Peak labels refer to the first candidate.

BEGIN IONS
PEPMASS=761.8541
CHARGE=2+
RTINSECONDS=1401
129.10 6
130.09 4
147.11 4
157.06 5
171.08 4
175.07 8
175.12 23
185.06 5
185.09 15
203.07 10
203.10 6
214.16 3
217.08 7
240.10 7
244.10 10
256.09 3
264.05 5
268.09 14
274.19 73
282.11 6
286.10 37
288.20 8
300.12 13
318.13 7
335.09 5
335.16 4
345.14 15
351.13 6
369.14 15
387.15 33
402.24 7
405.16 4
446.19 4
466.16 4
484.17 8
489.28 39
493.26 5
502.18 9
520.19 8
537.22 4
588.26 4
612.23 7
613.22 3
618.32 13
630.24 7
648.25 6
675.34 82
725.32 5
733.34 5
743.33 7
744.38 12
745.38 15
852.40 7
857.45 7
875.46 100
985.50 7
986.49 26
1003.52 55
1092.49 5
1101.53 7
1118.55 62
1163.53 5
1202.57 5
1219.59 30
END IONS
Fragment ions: y1 at 175.12 | y2 at 288.20 | y3 at 402.24 | y4 at 489.28 | y5 at 618.32 | y6 at 675.34 | y8 at 875.46 | y9 at 1003.52 | y10 at 1118.55 | y11 at 1219.59 | b2 at 203.07 | b4 at 405.16 | b5 at 520.19 | b6 at 648.25 | y8-H2O at 857.45 | y9-NH3 at 986.49 | y9-H2O++ at 493.26 | y10-NH3 at 1101.53 | y11-NH3 at 1202.57 | b2-H2O at 185.06 | b3-H2O at 286.10 | b4-H2O at 387.15 | b5-H2O at 502.18 | b6-H2O at 630.24 | b7-H2O at 743.33 | a2 at 175.07 | TT-H2O internal at 185.09 | TT internal at 203.10 | TD internal at 217.08 | TTD-H2O internal at 300.12 | TTD internal at 318.13 | TDQ internal at 345.14 | TTDQ internal at 446.19
First choice: DSTTDQLSGESNLR
Probability: 99%
Mods: none
Formula: C59H99N19O28
Theoretical neutral mass: 1521.6907 Da
Backbone bonds with an ion: 11 of 13
Neutral mass: 1521.694 Da
Stretches of unproven order: D1-S2, L7-S8

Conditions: Sample source (organism): Ursus arctos arctos. Enzyme: trypsin. Acquired on Q Exactive HF with HCD.